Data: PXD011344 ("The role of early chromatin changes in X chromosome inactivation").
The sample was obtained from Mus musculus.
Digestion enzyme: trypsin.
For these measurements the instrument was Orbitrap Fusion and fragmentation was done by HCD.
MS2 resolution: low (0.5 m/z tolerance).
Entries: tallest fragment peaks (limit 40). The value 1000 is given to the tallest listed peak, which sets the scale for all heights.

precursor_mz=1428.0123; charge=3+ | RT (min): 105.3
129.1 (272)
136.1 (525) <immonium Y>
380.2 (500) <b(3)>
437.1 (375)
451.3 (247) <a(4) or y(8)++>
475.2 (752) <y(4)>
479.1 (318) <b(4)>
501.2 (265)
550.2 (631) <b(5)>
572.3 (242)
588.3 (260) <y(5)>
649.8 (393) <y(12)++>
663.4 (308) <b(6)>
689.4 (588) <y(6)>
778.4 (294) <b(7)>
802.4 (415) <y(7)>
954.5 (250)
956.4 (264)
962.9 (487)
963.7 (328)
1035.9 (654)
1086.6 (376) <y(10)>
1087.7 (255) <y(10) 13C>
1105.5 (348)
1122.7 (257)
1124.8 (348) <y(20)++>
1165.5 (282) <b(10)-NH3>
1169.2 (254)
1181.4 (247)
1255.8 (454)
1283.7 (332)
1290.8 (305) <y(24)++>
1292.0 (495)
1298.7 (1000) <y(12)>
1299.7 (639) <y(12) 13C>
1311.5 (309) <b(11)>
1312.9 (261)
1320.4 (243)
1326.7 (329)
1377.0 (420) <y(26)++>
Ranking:
1. LCYVALDFEQEM(+15.99)ATAASSSSLEKSYELPDGQVITIGNER via the M+1 peak (80%)
Measured neutral mass: 4281.015 Da (M+1 peak)